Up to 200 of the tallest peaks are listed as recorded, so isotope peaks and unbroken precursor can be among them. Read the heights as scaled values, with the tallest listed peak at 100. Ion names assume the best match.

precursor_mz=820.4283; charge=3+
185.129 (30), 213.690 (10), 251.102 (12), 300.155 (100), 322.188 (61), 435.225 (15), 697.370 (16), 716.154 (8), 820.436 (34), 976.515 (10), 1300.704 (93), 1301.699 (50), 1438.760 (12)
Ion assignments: 322.188: y2+ +FR; 976.515: y9+; 1300.704: y12+ +PNL; 185.129: b2+ +IA; 300.155: b3+ +D; 697.370: int(PFTTLH); 1301.699: y12+ iso1
Shortlist: {"IADYPFTTLHPNLGVVQVGDFR": "possible, 60%"}

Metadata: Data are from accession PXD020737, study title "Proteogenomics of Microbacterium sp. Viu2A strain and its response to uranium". The sample material stems from Microbacterium sp. The sample: strain: Viu2A. The proteins had been digested by trypsin. Measured on Q Exactive HF.